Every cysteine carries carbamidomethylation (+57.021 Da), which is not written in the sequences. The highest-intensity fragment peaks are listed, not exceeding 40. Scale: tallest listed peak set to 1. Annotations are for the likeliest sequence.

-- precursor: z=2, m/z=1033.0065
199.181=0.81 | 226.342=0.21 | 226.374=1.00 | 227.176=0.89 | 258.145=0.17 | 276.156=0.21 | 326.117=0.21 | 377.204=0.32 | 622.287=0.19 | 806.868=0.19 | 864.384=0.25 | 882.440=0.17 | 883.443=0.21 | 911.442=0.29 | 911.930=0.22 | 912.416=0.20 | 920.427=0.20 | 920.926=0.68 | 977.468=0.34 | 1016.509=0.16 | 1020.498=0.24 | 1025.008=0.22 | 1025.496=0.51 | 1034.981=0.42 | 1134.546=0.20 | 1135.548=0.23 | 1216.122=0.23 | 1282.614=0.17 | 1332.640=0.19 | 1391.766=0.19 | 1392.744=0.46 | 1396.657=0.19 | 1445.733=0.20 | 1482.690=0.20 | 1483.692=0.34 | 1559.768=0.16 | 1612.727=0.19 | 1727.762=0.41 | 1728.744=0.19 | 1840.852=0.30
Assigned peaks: 276.156 y(2) +EK, 377.204 y(3) +T, 622.287 y(5) +NM, 882.440 y(7) +FL, 227.176 b(2) +IL, 258.145 y(2)-H2O, 199.181 a(2)
Assignment: ILLDESNFNHFLNMTEK (strong)
Mods: none
Elemental formula: C92H141N23O29S
Monoisotopic mass: 2063.9986 Da
Mass error: -0.1 ppm
Intensity explained: 23%
Backbone bonds with an ion: 5 of 16
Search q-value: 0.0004
Source protein: Protein FAM83B (FAM83B, Q5T0W9)
Protein positions: 178-194

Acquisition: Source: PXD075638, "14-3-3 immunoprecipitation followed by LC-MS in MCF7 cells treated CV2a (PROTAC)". Sample source (organism): Homo sapiens. Experimental condition: strain: MCF7; material: cells; extract: pan-14-3-3 immunoprecipitation. The protein sample was treated with trypsin for digestion. Mass spectrometer: Orbitrap Exploris 480. Fragmentation method: HCD.